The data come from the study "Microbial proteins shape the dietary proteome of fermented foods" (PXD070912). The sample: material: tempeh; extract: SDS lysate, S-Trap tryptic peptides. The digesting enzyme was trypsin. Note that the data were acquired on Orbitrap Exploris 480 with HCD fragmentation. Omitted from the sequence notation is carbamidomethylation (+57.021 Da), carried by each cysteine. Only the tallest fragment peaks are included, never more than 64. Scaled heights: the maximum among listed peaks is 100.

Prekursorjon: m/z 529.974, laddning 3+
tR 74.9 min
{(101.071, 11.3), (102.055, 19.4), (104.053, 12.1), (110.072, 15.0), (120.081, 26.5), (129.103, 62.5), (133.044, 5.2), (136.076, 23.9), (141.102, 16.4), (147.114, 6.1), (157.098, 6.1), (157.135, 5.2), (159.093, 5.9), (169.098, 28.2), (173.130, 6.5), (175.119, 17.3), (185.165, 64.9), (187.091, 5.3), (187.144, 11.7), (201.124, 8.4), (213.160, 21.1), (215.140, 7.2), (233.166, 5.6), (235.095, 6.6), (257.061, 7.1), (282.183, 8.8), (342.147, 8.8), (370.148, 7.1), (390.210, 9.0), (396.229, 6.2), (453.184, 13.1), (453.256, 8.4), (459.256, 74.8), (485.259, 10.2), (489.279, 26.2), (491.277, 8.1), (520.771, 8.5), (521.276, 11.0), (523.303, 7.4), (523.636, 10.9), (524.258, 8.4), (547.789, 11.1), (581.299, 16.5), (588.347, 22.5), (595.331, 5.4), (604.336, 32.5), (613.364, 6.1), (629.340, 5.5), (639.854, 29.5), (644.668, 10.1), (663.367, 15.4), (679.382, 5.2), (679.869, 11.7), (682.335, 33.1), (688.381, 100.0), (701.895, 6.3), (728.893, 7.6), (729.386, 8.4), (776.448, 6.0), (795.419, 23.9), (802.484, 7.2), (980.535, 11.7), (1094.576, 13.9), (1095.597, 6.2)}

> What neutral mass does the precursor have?
M = (m/z − 1.00728) × 3 = 1586.900 Da.

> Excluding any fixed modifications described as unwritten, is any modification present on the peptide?
None to report.

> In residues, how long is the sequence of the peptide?
Its length is 15 residues.

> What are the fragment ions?
688.38 is y_13++, 459.26 is y_13+++, 185.17 is a_2, 682.34 is y_6, 604.34 is y_11++, 639.85 is y_12++, 169.10 is int(PA), 120.08 is immonium F, 795.42 is y_7, 213.16 is b_2, 175.12 is y_1, 141.10 is int(PA-CO), 1094.58 is y_10, 104.05 is immonium M, 679.87 is y_13-NH3++, 980.54 is y_9, 187.14 is int(LT-CO), 547.79 is y_10++, 282.18 is int(LPA), 453.26 is y_8-H2O++, 215.14 is int(LT), 595.33 is y_11-H2O++

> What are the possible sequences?
VLPALNGKLTGMAFR
Conf.: almost certain
Lower-ranked matches: none close